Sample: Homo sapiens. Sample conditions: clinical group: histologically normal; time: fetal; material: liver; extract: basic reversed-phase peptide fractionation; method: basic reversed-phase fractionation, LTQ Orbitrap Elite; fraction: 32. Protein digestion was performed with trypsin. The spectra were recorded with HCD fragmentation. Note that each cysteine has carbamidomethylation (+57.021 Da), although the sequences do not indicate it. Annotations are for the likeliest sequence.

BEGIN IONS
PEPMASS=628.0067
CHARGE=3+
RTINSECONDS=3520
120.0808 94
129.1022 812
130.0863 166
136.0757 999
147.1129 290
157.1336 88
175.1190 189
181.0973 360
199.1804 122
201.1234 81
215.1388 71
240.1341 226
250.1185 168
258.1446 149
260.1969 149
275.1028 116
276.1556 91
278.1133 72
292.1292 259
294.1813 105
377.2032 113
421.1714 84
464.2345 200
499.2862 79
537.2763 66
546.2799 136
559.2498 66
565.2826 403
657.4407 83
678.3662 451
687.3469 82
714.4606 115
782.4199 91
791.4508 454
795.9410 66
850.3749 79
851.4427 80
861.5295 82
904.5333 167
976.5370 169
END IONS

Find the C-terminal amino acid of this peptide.
The residue is lysine (K).

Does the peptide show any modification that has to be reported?
Modifications to report: none.

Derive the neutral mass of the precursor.
In daltons, 1880.998, from (m/z − 1.00728) × 3.

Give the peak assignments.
{"y1-H2O": 129.10, "y1-NH3": 130.09, "imm Y": 136.08, "y1": 147.11, "int. LT": 215.14, "y2-H2O": 258.14, "b2-NH3": 275.10, "y2": 276.16, "b2": 292.13, "y3": 377.20, "b3": 421.17, "y4": 464.23, "b8-H2O++": 537.28, "b8++": 546.28, "int. EKWD": 559.25, "y5": 565.28, "y6": 678.37, "y7": 791.45, "y13++": 795.94, "b6": 850.37, "y8": 904.53}

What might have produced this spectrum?
* YQEKWDKLLLTSTEK - high

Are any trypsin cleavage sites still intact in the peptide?
2 found, after K4 and K7.

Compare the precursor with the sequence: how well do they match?
A theoretical m/z of 628.0034 puts the error at +5.3 ppm.

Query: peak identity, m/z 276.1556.
mz=276.1556; ion=y2; description=the last 2 residues (EK), charge 1+